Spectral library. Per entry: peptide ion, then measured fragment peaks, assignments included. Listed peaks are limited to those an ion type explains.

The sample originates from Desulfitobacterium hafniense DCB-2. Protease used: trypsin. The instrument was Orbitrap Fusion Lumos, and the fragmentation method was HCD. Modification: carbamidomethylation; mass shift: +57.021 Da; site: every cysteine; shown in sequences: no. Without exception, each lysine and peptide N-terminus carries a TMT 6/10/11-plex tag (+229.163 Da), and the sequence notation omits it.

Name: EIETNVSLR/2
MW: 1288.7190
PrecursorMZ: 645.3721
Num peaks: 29
158.094 20 y1-NH3
175.120 80 y1
230.172 100 cleaved tag
271.179 15 y2-NH3
288.205 8 y2
331.221 30 a1
358.212 11 y3-NH3
359.216 59 b1
444.306 10 a2
472.301 31 b2
474.307 8 y4
571.325 9 y5-NH3
573.351 7 a3
588.351 7 y5
601.345 48 b3
636.366 15 parent-H2O^2
684.382 13 b4-H2O
689.399 32 y6
702.393 36 b4
788.441 14 a5
798.426 10 b5-H2O
816.437 95 b5
818.442 24 y7
887.509 11 a6
915.506 27 b6
931.527 49 y8
974.543 12 a7
984.527 19 b7-H2O
1002.538 26 b7
ID confidence: firm

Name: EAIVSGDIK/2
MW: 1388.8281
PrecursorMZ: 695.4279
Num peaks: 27
157.135 3 int(AI-CO)
185.130 3 int(AI)
230.172 98 cleaved tag
260.090 4 int(SGD)
331.221 33 a1
359.159 4 int(VSGD)
359.216 73 b1
376.279 44 y1
402.259 26 a2
430.254 100 b2
489.364 73 y2
515.344 24 a3
543.339 71 b3
604.393 7 y3
614.413 4 a4
642.408 30 b4
661.414 14 y4
729.441 11 b5
730.443 13 y5-H2O
748.447 31 y5
786.464 4 b6
829.506 3 y6-H2O
847.516 20 y6
901.491 33 b7
960.601 5 y7
1014.576 3 b8
1031.638 6 y8
ID confidence: firm

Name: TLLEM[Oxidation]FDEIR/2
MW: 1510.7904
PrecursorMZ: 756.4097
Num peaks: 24
120.082 39 imm(F)
158.094 19 y1-NH3
175.120 55 y1
230.172 79 cleaved tag
271.179 12 y2-NH3
288.205 56 y2
303.225 13 a1
331.221 32 b1
416.311 9 a2
417.249 43 y3
444.306 38 b2
529.396 7 a3
557.391 33 b3
658.438 11 a4
679.346 9 y5
686.434 44 b4
724.409 100 parent-CH4SO^2
762.383 18 y6-CH4SO
769.472 17 b5-CH4SO
891.426 10 y7-CH4SO
1004.512 17 y8-CH4SO
1031.568 35 b7-CH4SO
1117.595 20 y9-CH4SO
1160.611 21 b8-CH4SO
ID confidence: firm

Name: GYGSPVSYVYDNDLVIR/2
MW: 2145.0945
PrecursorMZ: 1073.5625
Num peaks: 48
136.077 27 imm(Y)
158.094 8 y1-NH3
169.135 14 int(PV-CO)
175.120 60 y1
185.166 8 int(LV-CO)
197.130 6 int(PV)
213.161 8 int(LV)
230.079 10 int(DN)
230.172 75 cleaved tag
251.104 8 int(SY)
259.199 13 a1
266.152 9 int(SPV-H2O)
271.179 20 y2-NH3
284.163 10 int(SPV)
287.194 46 b1
288.205 12 y2
343.164 11 int(NDL)
345.107 8 int(DND)
350.174 7 int(VSY)
387.275 9 y3
422.264 34 a2
442.232 8 int(NDLV)
450.259 24 b2
500.359 100 y4
507.281 37 b3
508.172 12 int(YDND)
546.296 7 int(PVSYV)
566.318 53 a4
576.303 15 b4-H2O
594.314 61 b4
691.366 7 b5
712.405 13 y6-NH3
729.431 85 y6
762.440 15 a6
790.435 23 b6
849.475 6 a7
859.457 25 b7-H2O
877.468 35 b7
1007.522 15 y8
1012.539 18 a8
1022.523 19 b8-H2O
1040.533 35 b8
1106.594 16 y9
1139.602 29 b9
1269.655 19 y10
1356.689 14 y11
1417.693 14 b11
1552.808 23 y13
ID confidence: firm